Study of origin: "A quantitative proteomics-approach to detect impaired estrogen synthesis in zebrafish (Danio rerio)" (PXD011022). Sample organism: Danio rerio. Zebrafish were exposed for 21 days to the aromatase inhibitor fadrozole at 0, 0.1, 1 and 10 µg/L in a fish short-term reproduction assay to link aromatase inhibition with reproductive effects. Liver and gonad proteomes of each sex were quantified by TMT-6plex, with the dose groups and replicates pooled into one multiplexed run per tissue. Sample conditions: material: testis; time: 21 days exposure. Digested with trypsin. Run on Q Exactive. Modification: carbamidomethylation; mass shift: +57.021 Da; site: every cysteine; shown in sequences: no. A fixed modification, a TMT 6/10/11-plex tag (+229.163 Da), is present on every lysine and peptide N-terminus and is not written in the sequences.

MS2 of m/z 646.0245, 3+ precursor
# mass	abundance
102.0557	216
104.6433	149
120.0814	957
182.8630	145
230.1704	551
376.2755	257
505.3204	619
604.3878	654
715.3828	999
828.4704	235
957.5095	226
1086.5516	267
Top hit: EVQEIEEFVVEK - 99%
Modifications: only the fixed ones
Calculated mass: 1935.0607 Da
Mass error: -4.6 ppm
Backbone bonds with an ion: 7 of 11
Protein match: Chromobox homolog 3a (HP1 gamma homolog, Drosophila) (cbx3a, F1QNF2)
Protein positions: 15-26
Measured neutral mass: 1935.052 Da
Assignments: immonium E = 102.0557, immonium F = 120.0814, cleaved tag = 230.1704, y1+ = 376.2755, y2+ = 505.3204, y3+ = 604.3878, b4+ = 715.3828, b5+ = 828.4704, b6+ = 957.5095, b7+ = 1086.5516